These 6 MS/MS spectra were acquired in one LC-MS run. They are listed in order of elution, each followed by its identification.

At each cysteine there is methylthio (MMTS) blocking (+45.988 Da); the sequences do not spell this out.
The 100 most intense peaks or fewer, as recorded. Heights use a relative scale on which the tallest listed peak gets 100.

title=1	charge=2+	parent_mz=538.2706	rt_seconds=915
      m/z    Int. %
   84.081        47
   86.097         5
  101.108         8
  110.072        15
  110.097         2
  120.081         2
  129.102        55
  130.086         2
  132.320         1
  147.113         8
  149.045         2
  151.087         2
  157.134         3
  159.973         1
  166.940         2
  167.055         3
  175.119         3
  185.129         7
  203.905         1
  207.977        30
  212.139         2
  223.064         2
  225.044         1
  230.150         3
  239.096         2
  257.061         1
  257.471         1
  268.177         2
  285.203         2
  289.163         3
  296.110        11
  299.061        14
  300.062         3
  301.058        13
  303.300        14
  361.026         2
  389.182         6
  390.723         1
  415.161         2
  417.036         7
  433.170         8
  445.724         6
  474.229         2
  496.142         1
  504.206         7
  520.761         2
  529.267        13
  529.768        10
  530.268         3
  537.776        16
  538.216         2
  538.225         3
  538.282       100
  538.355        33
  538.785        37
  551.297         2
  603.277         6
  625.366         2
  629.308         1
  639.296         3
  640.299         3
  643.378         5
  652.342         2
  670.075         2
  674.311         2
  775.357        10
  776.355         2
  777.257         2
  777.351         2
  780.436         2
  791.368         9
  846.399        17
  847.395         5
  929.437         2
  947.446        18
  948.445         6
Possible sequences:
* KTATAVAHCK, probability 99%
Error: -4.4 ppm
Cleavages seen: 9 of 9
From protein: Small ribosomal subunit protein uS9 (Rps16, P14131)
Protein positions: 17-26
Precursor neutral mass: 1074.527 Da
Peak labels: 129.10 is y1-18; 84.08 is imm. K-17; 947.45 is y9; 846.40 is y8; 110.07 is imm. H; 529.27 is p-18(2+); 296.11 is y2; 529.77 is p-18(2+) 13C; 775.36 is y7; 101.11 is a1; 147.11 is y1; 433.17 is y3; 504.21 is y4; 948.45 is y9 13C; 603.28 is y5; 643.38 is b7; 847.40 is y8 13C; 530.27 is p-18(2+) 13C2; 230.15 is b2; 674.31 is y6; 929.44 is b9; 474.23 is y9(2+); 776.36 is y7 13C; 780.44 is b8; 625.37 is b7-18; 212.14 is b2-18; 130.09 is y1-17; 415.16 is y3-18; 390.72 is b8(2+)

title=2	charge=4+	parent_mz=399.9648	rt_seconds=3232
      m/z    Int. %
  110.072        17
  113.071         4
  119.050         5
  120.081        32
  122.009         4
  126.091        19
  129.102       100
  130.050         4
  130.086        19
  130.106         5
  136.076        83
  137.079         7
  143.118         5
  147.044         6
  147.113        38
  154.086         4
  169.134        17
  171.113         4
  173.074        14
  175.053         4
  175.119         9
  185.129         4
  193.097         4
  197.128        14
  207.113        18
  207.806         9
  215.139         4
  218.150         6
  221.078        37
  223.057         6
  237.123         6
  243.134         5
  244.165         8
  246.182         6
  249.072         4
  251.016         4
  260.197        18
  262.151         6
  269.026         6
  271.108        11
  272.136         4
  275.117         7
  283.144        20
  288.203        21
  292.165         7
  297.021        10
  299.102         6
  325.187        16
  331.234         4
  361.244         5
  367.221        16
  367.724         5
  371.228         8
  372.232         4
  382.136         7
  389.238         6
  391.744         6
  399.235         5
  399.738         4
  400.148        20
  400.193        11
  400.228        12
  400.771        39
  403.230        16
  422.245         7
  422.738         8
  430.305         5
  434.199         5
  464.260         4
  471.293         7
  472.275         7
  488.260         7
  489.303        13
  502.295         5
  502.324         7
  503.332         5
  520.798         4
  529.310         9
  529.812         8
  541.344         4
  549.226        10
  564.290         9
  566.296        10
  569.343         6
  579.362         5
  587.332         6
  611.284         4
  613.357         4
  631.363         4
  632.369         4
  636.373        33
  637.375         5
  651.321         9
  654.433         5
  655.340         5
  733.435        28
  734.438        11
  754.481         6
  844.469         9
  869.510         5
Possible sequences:
* CVYKPVQPGPHVVK, probability 99%
Error: -1.0 ppm
Cleavages seen: 6 of 13
From protein: Filamin-B (Flnb, Q80X90)
Protein positions: 416-429
Precursor neutral mass: 1595.830 Da
Peak labels: 129.10 is y1-18; 136.08 is imm. Y; 147.11 is y1; 221.08 is a2; 733.44 is y7; 130.09 is y1-17; 110.07 is imm. H; 367.22 is y7(2+); 325.19 is internal PVQ; 734.44 is y7 13C; 529.31 is y10(2+); 844.47 is y8-17; 529.81 is y10(2+) 13C; 422.74 is y8-17(2+); 137.08 is imm. Y 13C; 488.26 is internal PGPHV; 472.28 is y9-17(2+); 246.18 is y2; 587.33 is internal PGPHVV; 130.11 is y1-18 13C; 367.72 is y7(2+) 13C; 579.36 is y5; 249.07 is b2; 122.01 is a1; 520.80 is y10-17(2+)

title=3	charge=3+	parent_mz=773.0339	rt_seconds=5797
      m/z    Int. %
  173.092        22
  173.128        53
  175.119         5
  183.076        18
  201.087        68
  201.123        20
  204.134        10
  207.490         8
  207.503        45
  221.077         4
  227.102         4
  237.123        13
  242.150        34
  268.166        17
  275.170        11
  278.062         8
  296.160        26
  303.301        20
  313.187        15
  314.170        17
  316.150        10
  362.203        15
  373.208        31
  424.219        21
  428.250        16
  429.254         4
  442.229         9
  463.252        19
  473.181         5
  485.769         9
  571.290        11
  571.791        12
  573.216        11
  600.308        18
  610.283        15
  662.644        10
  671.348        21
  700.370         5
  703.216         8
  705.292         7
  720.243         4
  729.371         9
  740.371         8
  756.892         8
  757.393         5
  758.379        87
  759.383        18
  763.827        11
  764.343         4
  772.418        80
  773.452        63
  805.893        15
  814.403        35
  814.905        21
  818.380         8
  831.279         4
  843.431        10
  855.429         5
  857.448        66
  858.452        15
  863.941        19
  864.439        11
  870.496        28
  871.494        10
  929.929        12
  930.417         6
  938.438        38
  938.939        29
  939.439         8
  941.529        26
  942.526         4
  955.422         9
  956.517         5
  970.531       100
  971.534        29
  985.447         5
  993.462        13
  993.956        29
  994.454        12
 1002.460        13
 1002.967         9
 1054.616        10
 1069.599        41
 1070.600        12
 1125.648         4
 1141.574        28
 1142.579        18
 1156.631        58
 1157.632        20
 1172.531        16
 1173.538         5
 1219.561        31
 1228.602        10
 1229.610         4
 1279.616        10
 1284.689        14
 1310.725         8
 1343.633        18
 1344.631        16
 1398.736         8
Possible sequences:
* EAIQCVDNNQSVLVSAHTSAGK, probability 99%
Error: -1.7 ppm
Cleavages seen: 19 of 21
Precursor neutral mass: 2316.080 Da
Peak labels: 970.53 is y10; 758.38 is y8; 201.09 is b2; 857.45 is y9; 1156.63 is y12; 1069.60 is y11; 938.44 is y18(2+); 814.40 is y16(2+); 242.15 is internal IQ; 993.96 is y19-17(2+); 938.94 is y18(2+) 13C; 971.53 is y10 13C; 296.16 is b3-18; 173.09 is a2; 424.22 is b4-18; 814.91 is y16(2+) 13C; 671.35 is y7; 1157.63 is y12 13C; 463.25 is y5; 863.94 is y17(2+); 183.08 is b2-18; 759.38 is y8 13C; 600.31 is y6; 314.17 is b3; 428.25 is internal QSVL; 362.20 is y4; 805.89 is y16-17(2+); 313.19 is internal AIQ; 858.45 is y9 13C; 1284.69 is y13; 1002.46 is y19(2+); 993.46 is y19-18(2+); 929.93 is y18-17(2+); 994.45 is y19-17(2+) 13C; 1070.60 is y11 13C; 864.44 is y17(2+) 13C; 275.17 is y3; 573.22 is b5-18; 204.13 is y2; 442.23 is b4; 1002.97 is y19(2+) 13C; 485.77 is y10(2+); 939.44 is y18(2+) 13C2; 756.89 is y15(2+); 1398.74 is y14; 740.37 is y8-18; 278.06 is internal QC; 757.39 is y15(2+) 13C; 855.43 is y17-17(2+); 429.25 is internal QSVL 13C

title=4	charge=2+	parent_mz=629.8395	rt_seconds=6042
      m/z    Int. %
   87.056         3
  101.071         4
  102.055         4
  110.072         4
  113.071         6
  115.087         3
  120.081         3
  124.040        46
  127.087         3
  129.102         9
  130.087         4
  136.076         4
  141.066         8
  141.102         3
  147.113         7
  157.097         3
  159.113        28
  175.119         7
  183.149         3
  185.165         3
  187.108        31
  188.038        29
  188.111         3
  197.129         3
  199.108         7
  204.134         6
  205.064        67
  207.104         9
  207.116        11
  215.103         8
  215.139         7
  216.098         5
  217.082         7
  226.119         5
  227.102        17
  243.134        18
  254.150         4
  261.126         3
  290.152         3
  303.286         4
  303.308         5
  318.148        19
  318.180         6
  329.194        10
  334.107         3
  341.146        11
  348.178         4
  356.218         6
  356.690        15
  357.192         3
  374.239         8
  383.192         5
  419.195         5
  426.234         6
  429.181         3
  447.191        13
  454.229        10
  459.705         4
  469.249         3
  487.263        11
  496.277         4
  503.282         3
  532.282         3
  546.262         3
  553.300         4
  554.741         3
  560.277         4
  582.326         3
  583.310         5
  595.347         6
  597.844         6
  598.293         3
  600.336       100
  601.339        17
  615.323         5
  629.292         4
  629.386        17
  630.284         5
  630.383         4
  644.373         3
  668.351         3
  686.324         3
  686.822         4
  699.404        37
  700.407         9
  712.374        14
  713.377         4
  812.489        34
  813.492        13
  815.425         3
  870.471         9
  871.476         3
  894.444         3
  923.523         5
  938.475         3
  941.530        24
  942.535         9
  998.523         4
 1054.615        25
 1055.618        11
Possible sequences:
* GM(ox)LEIVPENIK, probability 99%
Error: +0.5 ppm
Cleavages seen: 8 of 10
From protein: Nuclear receptor corepressor 1 (Ncor1, Q60974)
Protein positions: 1427-1437
Precursor neutral mass: 1257.664 Da
Peak labels: 600.34 is y5; 205.06 is b2; 699.40 is y6; 812.49 is y7; 1054.62 is y9; 941.53 is y8; 318.15 is b3; 243.13 is internal LE; 601.34 is y5 13C; 227.10 is internal PE; 813.49 is y7 13C; 447.19 is b4; 341.15 is internal PEN; 1055.62 is y9 13C; 454.23 is internal PENI; 700.41 is y6 13C; 942.54 is y8 13C; 129.10 is y1-18; 374.24 is y3; 141.07 is b2-64; 199.11 is internal PE-28; 215.14 is internal LE-28; 147.11 is y1; 356.22 is internal LEI; 595.35 is b6-64; 597.84 is p-64(2+); 923.52 is y8-18; 583.31 is y5-17; 383.19 is b4-64; 419.20 is a4; 102.06 is imm. E; 254.15 is b3-64; 560.28 is b5; 130.09 is y1-17; 496.28 is b5-64; 503.28 is y4; 290.15 is a3; 261.13 is internal M(ox)L; 197.13 is internal VP; 87.06 is imm. N; 429.18 is b4-18; 582.33 is y5-18; 532.28 is a5

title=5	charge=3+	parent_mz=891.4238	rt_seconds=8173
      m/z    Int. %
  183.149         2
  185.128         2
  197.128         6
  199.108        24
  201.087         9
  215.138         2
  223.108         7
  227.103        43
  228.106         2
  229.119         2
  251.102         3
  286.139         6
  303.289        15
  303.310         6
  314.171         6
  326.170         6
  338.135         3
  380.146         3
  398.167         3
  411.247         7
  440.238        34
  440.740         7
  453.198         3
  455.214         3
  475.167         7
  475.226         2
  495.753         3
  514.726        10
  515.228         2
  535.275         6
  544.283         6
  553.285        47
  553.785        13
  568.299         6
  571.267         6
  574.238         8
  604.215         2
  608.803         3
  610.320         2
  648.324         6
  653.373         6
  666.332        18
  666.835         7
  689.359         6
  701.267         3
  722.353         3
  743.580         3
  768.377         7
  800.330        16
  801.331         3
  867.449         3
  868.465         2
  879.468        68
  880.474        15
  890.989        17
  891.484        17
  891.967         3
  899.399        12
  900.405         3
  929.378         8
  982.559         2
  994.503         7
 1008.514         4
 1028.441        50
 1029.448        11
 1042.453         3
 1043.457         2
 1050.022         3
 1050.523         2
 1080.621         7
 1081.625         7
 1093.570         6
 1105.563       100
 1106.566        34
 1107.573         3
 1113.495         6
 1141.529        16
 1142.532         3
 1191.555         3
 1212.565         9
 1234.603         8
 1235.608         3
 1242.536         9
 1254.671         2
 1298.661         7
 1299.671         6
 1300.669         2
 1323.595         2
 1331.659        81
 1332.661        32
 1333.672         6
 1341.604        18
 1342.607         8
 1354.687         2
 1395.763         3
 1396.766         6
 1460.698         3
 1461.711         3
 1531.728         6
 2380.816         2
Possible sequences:
* VPVCEPEVELAEPEPEPELEHVR, probability 85%
* PVVCEPEVELAEPEPEPELEHVR, probability 10%
The order of two neighbouring residues is in doubt.
Error: -0.5 ppm
Cleavages seen: 14 of 22
From protein: G2/mitotic-specific cyclin-B1 (Ccnb1, P24860)
Protein positions: 86-108
Precursor neutral mass: 2671.250 Da
Peak labels (best match): 1105.56 is y9; 1331.66 is y11; 879.47 is y7; 1028.44 is b9; 553.29 is y9(2+); 227.10 is internal EP; 1106.57 is y9 13C; 440.24 is y7(2+); 1332.66 is y11 13C; 199.11 is internal EP-28; 666.33 is y11(2+); 1341.60 is b12; 1141.53 is b10; 800.33 is b7; 880.47 is y7 13C; 553.79 is y9(2+) 13C; 899.40 is b8; 1029.45 is b9 13C; 1212.57 is b11; 201.09 is internal AE; 1234.60 is y10; 1342.61 is b12 13C; 574.24 is b5; 440.74 is y7(2+) 13C; 411.25 is y3; 666.84 is y11(2+) 13C; 475.17 is internal PVCE; 197.13 is b2; 1333.67 is y11 13C2; 653.37 is y5; 326.17 is internal PEV; 1531.73 is y13; 568.30 is internal PEVEL; 314.17 is internal ELA; 544.28 is y9-18(2+); 1008.51 is y8; 1235.61 is y10 13C; 455.21 is internal EPEV; 453.20 is internal EPEP; 1461.71 is y12 13C; 1460.70 is y12; 608.80 is y10-18(2+); 900.41 is b8 13C; 1050.02 is y18(2+); 1107.57 is y9 13C2; 801.33 is b7 13C; 701.27 is internal PVCEPE; 495.75 is y8-18(2+); 1142.53 is b10 13C; 228.11 is internal EP 13C; 229.12 is internal EV; 1323.60 is b12-18; 1050.52 is y18(2+) 13C; 185.13 is internal LA

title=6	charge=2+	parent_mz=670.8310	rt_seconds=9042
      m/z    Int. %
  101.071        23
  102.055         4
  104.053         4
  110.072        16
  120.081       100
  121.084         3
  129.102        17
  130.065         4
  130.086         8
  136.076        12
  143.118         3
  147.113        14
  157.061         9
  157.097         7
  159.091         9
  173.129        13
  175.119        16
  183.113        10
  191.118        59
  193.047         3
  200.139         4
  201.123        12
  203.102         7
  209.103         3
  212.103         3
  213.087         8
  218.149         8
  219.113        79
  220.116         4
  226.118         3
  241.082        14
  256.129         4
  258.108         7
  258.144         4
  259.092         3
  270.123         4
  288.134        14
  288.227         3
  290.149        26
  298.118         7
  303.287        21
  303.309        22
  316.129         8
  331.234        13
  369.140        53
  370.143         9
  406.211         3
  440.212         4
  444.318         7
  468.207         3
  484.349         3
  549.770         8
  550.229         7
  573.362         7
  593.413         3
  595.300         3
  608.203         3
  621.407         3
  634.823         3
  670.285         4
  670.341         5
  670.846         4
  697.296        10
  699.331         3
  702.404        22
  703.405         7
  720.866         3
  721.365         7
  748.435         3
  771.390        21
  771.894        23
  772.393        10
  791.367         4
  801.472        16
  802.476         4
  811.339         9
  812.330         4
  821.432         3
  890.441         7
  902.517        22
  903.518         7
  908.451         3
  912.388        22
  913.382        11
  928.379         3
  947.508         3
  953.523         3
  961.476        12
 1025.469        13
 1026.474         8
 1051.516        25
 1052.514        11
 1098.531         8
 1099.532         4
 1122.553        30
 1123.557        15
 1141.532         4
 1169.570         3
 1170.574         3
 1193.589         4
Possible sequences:
* FAACTVEEILAK, probability 99%
Error: -3.1 ppm
Cleavages seen: 11 of 11
From protein: 182 kDa tankyrase-1-binding protein (Tnks1bp1, P58871)
Protein positions: 156-167
Precursor neutral mass: 1339.647 Da
Peak labels: 120.08 is imm. F; 219.11 is b2; 191.12 is a2; 1122.55 is y10; 290.15 is b3; 1051.52 is y9; 702.40 is y6; 902.52 is y8; 129.10 is y1-18; 801.47 is y7; 1123.56 is y10 13C; 147.11 is y1; 241.08 is internal EE-18; 331.23 is y3; 201.12 is y2-17; 1052.51 is y9 13C; 218.15 is y2; 130.09 is y1-17; 444.32 is y4; 573.36 is y5; 903.52 is y8 13C; 703.41 is y6 13C; 102.06 is imm. E; 802.48 is y7 13C; 220.12 is b2 13C; 1193.59 is y11; 200.14 is y2-18; 121.08 is imm. F 13C; 259.09 is internal EE

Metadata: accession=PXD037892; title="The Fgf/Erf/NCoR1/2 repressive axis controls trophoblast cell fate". This one is from Mus musculus. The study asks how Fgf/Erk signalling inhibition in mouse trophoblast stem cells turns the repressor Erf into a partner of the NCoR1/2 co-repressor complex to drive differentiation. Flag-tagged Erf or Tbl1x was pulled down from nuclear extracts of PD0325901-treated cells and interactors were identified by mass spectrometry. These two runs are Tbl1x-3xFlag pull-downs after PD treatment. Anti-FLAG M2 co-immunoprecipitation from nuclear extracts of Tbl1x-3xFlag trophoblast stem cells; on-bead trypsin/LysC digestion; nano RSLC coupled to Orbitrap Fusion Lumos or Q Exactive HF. Conditions of this sample: strain: TSGFP trophoblast stem cell line; material: trophoblast stem cells; genotype: Tbl1x-3xFlag overexpression; treatment: PD0325901; dose: 3 µM; extract: anti-FLAG co-immunoprecipitation of nuclear extract, on-bead digest; method: Q Exactive HF. Proteolytic enzyme: trypsin. Precursor fragmentation: HCD.